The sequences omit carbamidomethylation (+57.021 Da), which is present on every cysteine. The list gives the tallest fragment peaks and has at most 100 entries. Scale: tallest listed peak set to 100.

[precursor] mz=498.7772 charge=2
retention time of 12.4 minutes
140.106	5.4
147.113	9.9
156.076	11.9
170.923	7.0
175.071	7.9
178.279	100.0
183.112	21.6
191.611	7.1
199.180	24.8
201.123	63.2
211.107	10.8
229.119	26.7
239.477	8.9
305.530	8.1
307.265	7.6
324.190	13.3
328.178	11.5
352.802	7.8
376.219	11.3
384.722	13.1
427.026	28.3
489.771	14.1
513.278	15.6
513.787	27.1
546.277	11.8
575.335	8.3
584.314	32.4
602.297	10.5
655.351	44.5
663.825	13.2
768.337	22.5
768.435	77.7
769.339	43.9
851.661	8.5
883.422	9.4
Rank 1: EVLAAHTQK
Posterior probability: 0.99
Other candidates: n/a
PTMs: none
Formula: C43H73N13O14
Calculated monoisotopic mass: 995.5400 Da
Cleavages seen: 6 of 8
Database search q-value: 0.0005
Precursor neutral mass: 995.540 Da
Labelled peaks:
147.113: y1
376.219: y3
513.278: y4
584.314: y5
655.351: y6
328.178: y6^2
768.435: y7
384.722: y7^2
229.119: b2
211.107: b2-H2O
324.190: b3-H2O
201.123: a2
489.771: p-H2O^2

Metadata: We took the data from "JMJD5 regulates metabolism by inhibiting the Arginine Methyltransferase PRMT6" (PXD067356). The study's record names Homo sapiens and Mus musculus. Conditions of this sample: genotype: JMJD5 catalytically dead mutant. The protease here was trypsin. Fragmentation was carried out by HCD, with Orbitrap Fusion Lumos as the instrument.